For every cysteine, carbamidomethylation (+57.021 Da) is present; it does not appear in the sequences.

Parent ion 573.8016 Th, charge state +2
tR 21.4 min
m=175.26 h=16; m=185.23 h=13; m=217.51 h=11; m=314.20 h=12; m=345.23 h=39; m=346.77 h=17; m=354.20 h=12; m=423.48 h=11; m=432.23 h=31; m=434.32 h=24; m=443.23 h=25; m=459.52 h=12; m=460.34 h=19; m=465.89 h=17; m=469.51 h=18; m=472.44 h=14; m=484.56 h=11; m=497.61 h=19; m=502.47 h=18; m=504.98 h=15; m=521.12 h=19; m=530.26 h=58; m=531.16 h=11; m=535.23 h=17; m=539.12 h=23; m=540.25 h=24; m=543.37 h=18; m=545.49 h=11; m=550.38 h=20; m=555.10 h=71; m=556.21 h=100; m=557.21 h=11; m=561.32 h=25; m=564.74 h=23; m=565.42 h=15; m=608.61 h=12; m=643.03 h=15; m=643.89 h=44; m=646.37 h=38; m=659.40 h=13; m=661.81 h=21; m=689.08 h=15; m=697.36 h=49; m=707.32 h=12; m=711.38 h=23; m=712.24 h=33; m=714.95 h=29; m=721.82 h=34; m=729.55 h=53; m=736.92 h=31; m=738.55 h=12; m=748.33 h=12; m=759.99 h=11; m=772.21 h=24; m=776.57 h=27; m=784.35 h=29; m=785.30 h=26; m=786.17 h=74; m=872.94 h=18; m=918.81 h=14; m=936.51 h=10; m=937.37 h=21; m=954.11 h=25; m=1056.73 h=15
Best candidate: EMVQNISAVR
Match confidence: fairly confident, 95%
Calculated mass: 1145.5863 Da; Precursor mass error: +2.1 ppm; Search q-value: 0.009; From protein: Glucose-6-phosphate 1-dehydrogenase (zwf, A0A2T5ILC9); Position in protein: 184-193; Measured neutral mass: 1145.589 Da; Stretches of unproven order: E1-Q4, A8-V9
Peak annotations:
175.26 → y1
345.23 → y3
432.23 → y4
545.49 → y5
659.40 → y6
697.36 → b6-H2O
784.35 → b7-H2O
460.34 → a4
564.74 → prec-H2O++

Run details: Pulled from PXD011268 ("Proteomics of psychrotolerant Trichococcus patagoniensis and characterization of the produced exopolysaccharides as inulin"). The biological source of the sample is Trichococcus patagoniensis. Recorded for this sample: strain: DSM 18806T; material: cells; treatment: growth at 30 °C; extract: French press lysate, in-gel tryptic digest; fraction: gel slice b. Proteins were digested with trypsin. For these measurements the instrument was LTQ Orbitrap and fragmentation was done by CID. Fragments were measured at unit resolution, so match them within 0.5 m/z.